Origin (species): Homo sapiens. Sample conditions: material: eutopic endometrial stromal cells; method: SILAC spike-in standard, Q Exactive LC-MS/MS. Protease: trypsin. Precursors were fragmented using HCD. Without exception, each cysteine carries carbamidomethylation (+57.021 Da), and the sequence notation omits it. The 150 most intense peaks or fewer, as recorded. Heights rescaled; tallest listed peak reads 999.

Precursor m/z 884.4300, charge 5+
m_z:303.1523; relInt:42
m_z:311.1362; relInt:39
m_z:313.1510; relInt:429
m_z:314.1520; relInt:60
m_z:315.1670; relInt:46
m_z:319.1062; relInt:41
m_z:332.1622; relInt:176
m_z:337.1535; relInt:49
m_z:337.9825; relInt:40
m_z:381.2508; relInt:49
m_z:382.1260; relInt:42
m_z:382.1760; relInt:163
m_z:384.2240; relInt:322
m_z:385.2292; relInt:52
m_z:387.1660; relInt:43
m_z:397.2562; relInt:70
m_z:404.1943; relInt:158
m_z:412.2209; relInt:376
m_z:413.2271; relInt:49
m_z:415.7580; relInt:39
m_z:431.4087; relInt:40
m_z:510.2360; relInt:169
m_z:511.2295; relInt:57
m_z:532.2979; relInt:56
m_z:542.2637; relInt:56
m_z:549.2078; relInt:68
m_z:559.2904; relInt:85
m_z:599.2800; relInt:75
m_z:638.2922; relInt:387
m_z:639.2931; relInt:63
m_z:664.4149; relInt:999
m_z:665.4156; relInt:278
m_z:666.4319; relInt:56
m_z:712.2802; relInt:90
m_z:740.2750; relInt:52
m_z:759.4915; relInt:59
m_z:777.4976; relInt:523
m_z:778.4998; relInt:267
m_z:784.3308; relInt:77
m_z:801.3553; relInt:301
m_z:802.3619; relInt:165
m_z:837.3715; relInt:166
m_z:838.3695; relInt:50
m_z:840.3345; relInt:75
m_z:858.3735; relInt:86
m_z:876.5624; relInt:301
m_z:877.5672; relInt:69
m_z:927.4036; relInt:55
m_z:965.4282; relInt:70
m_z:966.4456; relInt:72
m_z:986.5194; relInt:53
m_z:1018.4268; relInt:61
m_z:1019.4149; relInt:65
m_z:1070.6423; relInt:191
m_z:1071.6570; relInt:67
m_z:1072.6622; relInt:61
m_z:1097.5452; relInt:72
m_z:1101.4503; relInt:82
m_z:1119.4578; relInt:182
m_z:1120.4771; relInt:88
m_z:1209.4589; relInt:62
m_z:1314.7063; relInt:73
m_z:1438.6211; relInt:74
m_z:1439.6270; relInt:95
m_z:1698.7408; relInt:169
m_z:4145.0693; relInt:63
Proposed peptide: AYFQQYGCTFTAVIPTN[Deamidated]VFGPHDNFNIEDGHVLPGLIHK
Match confidence: unlikely
Competing matches: AYFQQYGCTFTAVIPTNVFGPHDN[Deamidated]FNIEDGHVLPGLIHK (unlikely); AYFQQYGCTFTAVIPTNVFGPHDNFN[Deamidated]IEDGHVLPGLIHK (unlikely); AYFQQYGCTFTAVIPTNVFGPHDNFNIEDGHVLPGLIHK as its M+1 isotope (unlikely)
Organism: Homo sapiens
Measured neutral mass: 4417.114 Da
Peak identities, assuming the first: 397.2562 y3, 664.4149 y6, 777.4976 y7, 876.5624 y8, 1070.6423 y10, 1314.7063 y12, 382.1760 b3, 510.2360 b4, 638.2922 b5, 801.3553 b6, 858.3735 b7, 1119.4578 b9, 1438.6211 b12, 784.3308 b6-NH3, 1101.4503 b9-H2O, 311.1362 int YF, 319.1062 int GCT, 381.2508 int AVIP, 404.1943 int FQQ, 639.2931 b5 iso1, 665.4156 y6 iso1, 778.4998 y7 iso1, 802.3619 b6 iso1, 877.5672 y8 iso1, 1439.6270 b12 iso1